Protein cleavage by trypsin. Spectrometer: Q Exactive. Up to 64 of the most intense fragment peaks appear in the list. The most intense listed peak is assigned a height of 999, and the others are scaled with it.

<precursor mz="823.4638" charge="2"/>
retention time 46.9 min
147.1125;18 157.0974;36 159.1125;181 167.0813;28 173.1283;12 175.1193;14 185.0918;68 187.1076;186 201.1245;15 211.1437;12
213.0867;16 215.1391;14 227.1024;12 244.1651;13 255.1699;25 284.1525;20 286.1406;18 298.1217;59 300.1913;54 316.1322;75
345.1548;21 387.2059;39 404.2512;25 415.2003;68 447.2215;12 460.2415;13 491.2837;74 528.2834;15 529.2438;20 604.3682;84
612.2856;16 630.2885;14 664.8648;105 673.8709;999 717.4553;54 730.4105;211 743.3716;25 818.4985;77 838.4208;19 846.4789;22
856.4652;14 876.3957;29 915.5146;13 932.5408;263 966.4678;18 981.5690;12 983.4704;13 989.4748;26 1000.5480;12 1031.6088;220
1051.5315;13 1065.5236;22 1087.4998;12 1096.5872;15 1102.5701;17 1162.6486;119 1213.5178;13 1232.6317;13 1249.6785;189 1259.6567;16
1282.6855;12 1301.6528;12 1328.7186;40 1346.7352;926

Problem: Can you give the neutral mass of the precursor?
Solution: The calculation (m/z − 1.00728) × 2 returns 1644.913 Da.

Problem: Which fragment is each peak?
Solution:
y1 +K	147.1125
y4 +SGL	404.2512
y5 +S	491.2837
y6 +L	604.3682
y7 +L	717.4553
y8 +T	818.4985
y9 +N	932.5408
y10 +V	1031.6088
y11 +M	1162.6486
y12 +S	1249.6785
y13 +P	1346.7352
y13²⁺	673.8709
y14²⁺ +I	730.4105
b2 +SV	187.1076
b3 +I	300.1913
y9-NH3	915.5146
y13-H2O	1328.7186
y13-H2O²⁺	664.8648
a2	159.1125
internal PS-CO	157.0974
internal PS-H2O	167.0813
internal LS-CO	173.1283
internal PS	185.0918
internal LS	201.1245
internal IP	211.1437
internal TL	215.1391
internal PSM-H2O	298.1217
internal PSM	316.1322
internal PSMV	415.2003
internal PSMVN	529.2438
internal PSMVNT	630.2885

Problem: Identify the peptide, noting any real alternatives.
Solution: SVIPSMVNTLLSSGLK
Conf.: 99%